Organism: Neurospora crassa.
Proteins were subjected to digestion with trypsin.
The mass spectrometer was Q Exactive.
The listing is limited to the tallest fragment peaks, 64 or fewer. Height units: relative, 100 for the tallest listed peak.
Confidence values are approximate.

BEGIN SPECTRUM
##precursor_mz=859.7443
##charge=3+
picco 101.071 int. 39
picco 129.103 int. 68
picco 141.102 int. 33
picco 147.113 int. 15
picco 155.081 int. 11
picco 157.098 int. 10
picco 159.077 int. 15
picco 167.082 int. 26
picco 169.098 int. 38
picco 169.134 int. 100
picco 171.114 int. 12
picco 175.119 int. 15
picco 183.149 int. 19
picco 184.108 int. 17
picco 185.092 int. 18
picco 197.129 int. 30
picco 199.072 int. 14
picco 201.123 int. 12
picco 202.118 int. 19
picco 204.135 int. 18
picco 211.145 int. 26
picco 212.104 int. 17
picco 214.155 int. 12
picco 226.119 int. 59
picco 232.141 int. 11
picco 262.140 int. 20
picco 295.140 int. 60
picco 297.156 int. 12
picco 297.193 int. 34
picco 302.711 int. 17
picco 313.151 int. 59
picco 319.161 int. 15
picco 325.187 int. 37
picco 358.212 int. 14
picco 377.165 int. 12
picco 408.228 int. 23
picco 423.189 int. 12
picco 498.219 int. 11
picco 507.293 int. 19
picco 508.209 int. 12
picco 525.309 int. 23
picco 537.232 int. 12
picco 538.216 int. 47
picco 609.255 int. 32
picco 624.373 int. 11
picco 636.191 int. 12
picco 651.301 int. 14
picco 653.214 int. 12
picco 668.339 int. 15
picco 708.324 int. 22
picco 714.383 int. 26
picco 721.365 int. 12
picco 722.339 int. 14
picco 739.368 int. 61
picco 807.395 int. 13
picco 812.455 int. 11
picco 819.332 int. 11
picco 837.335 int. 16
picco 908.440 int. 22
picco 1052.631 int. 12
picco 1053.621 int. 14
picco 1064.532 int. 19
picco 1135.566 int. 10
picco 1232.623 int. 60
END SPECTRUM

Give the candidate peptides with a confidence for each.
QIS[Phospho]EDIAPSQPVPAGVTVVTMDDK
Posterior probability: 99%

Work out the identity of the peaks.
* 129.103 = y1-H2O
* 739.368 = b7-H3PO4
* 1232.623 = y12
* 295.140 = int PSQ-H2O
* 313.151 = int PSQ
* 226.119 = int PAG
* 101.071 = a1
* 325.187 = int QPV
* 609.255 = y5
* 708.324 = y6
* 908.440 = y8
* 262.140 = y2
* 1064.532 = y10
* 837.335 = b7
* 147.113 = y1
* 807.395 = y7
* 214.155 = a2
* 636.191 = b5-NH3
* 653.214 = b5
* 377.165 = y3
* 508.209 = y4
* 819.332 = b7-H2O
* 1135.566 = y11